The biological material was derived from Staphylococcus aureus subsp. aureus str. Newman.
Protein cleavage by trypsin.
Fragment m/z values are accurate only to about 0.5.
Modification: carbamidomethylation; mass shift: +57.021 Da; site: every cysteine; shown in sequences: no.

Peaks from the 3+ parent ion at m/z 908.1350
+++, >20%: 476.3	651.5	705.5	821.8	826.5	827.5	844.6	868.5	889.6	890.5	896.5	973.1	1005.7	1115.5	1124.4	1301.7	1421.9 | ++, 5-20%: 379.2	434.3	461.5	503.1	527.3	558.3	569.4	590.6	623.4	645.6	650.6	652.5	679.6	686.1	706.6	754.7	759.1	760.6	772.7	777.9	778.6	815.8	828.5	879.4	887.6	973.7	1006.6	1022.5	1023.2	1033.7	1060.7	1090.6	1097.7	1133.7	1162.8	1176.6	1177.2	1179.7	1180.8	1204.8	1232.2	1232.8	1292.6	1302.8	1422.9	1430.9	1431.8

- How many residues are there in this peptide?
  Length: 24 residues.

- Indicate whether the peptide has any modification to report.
  Yes. The peptide carries the following: a heavy SILAC label on K6 and a heavy SILAC label on R24.

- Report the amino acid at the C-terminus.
  The residue is arginine (R).

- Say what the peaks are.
  651.5 (y11²⁺) | 1301.7 (y11) | 1124.4 (b20²⁺) | 476.3 (y4) | 868.5 (y7) | 827.5 (y22³⁺ or y14-H2O²⁺) | 1005.7 (y8) | 1421.9 (b13) | 705.5 (y6) | 973.1 (y17²⁺) | 778.6 (b7) | 1090.6 (y19²⁺) | 1179.7 (b11) | 1022.5 (y18²⁺) | 706.6 (y6 M+1) | 1302.8 (y11 M+1) | 1430.9 (y12) | 1006.6 (y8 M+1) | 379.2 (y3) | 1033.7 (b10-H2O) | 1431.8 (y12 M+1) | 1180.8 (b11 M+1) | 1204.8 (y10) | 679.6 (b6) | 1422.9 (b13 M+1) | 590.6 (b11²⁺) | 1133.7 (y9) | 772.7 (y13²⁺) | 1162.8 (b11-NH3) | 1176.6 (y21²⁺) | 1292.6 (b12)

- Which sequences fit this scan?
  LEQGDK(+8.01)VTATQIEPAQHYTQPPPR(+10.01)
Posterior probability: 99%